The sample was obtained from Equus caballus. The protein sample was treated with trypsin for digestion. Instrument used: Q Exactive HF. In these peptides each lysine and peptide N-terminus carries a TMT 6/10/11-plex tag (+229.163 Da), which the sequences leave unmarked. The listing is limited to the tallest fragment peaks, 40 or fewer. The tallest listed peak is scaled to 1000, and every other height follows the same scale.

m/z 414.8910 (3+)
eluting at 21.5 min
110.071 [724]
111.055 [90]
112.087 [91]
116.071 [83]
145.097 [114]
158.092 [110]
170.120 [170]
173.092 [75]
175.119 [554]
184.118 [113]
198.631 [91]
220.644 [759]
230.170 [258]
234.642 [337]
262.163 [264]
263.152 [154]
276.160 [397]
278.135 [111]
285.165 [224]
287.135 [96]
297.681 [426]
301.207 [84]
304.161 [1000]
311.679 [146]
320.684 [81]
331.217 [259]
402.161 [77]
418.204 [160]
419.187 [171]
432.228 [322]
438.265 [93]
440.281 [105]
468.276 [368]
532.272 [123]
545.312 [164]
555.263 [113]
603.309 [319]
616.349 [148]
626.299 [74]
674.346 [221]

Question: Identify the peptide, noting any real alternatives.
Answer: THTAAIDER [confident]

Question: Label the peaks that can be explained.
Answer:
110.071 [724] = imm(H)
111.055 [90] = ?
112.087 [91] = imm(R-NH3)
116.071 [83] = ?
145.097 [114] = int TA-CO
158.092 [110] = y1-NH3
170.120 [170] = ?
173.092 [75] = int TA
175.119 [554] = y1
184.118 [113] = ?
198.631 [91] = ?
220.644 [759] = ?
230.170 [258] = whole tag
234.642 [337] = b2^2+
262.163 [264] = ?
263.152 [154] = ?
276.160 [397] = b3-H2O^2+
278.135 [111] = ?
285.165 [224] = b3^2+
287.135 [96] = y2-NH3
297.681 [426] = ?
301.207 [84] = ?
304.161 [1000] = y2
311.679 [146] = b4-H2O^2+
320.684 [81] = b4^2+
331.217 [259] = b1
402.161 [77] = y3-NH3
418.204 [160] = ?
419.187 [171] = y3
432.228 [322] = ?
438.265 [93] = ?
440.281 [105] = a2
468.276 [368] = b2
532.272 [123] = y4
545.312 [164] = ?
555.263 [113] = ?
603.309 [319] = y5
616.349 [148] = ?
626.299 [74] = ?
674.346 [221] = y6